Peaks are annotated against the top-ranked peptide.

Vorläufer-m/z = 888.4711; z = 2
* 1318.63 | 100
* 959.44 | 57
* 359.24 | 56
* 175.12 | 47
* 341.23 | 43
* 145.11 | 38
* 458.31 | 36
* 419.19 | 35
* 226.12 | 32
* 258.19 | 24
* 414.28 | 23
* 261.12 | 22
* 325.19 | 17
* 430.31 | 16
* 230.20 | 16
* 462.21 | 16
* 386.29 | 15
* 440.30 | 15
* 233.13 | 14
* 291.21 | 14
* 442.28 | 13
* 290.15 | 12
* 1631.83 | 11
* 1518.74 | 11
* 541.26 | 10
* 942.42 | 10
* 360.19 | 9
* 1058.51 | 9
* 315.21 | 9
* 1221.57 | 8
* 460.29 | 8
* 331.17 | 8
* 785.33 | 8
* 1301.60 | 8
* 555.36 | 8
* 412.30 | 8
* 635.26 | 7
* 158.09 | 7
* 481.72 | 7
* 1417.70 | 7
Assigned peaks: 175.12 [y1 +R]; 290.15 [y2 +D]; 419.19 [y3 +E]; 635.26 [y5 +TD]; 959.44 [y8 +PQV]; 1058.51 [y9 +V]; 1221.57 [y10 +Y]; 1318.63 [y11 +P]; 1417.70 [y12 +V]; 1518.74 [y13 +T]; 258.19 [b1 +[iTRAQ4plex]-L]; 359.24 [b2 +T]; 458.31 [b3 +V]; 555.36 [b4 +P]; 158.09 [y1-NH3]; 942.42 [y8-NH3]; 1301.60 [y11-NH3]; 341.23 [b2-H2O]; 440.30 [b3-H2O]; 230.20 [a1]; 430.31 [a3]; 226.12 [internal-PQ]; 233.13 [internal-PY-CO]; 261.12 [internal-PY]; 325.19 [internal-VPQ]; 360.19 [internal-VPY]; 541.26 [internal-PQVTD]; 145.11 [tag ion]
Shortlist:
1) [iTRAQ4plex]-LTVPYVPQVTDEDR, probability 99%
Mods: an iTRAQ 4-plex tag on the N-terminus | Calculated mass: 1774.9223 Da | Mass error: +3.0 ppm | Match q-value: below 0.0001 | From protein: Protein EFR3 homolog A (Efr3a, Q8BG67) | Residues: 677-690 | Precursor neutral mass: 1774.928 Da | Order taken from the database: P7-V9, T10-D11

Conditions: Source organism: Mus musculus. Sample conditions: material: sperm; itraq mix: Cmtm4 knockout and wild type. Proteins were subjected to digestion with trypsin. Acquisition was done on Q Exactive.